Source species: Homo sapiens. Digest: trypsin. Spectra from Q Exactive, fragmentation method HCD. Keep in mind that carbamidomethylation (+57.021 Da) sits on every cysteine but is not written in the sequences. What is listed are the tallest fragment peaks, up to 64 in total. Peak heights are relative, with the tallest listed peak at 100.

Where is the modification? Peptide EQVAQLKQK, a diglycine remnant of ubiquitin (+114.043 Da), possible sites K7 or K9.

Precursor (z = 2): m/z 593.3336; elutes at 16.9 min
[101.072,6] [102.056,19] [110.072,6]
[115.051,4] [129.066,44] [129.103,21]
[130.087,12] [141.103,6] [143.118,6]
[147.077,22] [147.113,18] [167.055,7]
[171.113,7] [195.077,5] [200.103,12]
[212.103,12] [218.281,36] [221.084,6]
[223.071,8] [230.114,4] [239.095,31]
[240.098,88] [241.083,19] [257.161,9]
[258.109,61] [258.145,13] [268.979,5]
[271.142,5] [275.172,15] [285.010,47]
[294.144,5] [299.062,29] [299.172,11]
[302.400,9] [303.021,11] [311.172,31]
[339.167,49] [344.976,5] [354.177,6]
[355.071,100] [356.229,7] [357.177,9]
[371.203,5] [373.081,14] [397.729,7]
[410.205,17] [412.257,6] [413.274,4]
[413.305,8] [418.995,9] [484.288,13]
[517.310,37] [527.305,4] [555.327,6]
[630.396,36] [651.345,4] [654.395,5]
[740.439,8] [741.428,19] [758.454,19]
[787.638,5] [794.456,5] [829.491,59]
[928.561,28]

K7, not K9, is consistent with y1 at 147.113 and y2 at 275.172. K7 is the site: EQVAQLK(+114.04)QK.

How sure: firm
Fragment matches:
- 147.113: y1
- 275.172: y2
- 517.310: y3
- 630.396: y4
- 758.454: y5
- 829.491: y6
- 928.561: y7
- 258.109: b2
- 357.177: b3
- 129.103: y1-18
- 130.087: y1-17
- 257.161: y2-18
- 258.145: y2-17
- 741.428: y5-17
- 240.098: b2-18
- 241.083: b2-17
- 339.167: b3-18
- 410.205: b4-18
- 651.345: b6-18
- 102.056: a1
- 230.114: a2
- 143.118: internal-VA-28
- 171.113: internal-VA
- 200.103: internal-AQ
- 299.172: internal-QVA
- 356.229: internal-LK(+114.04)
- 371.203: internal-K(+114.04)Q
- 412.257: internal-VAQL
- 484.288: internal-QLK(+114.04)
- 555.327: internal-AQLK(+114.04)
- 101.072: Imm-Q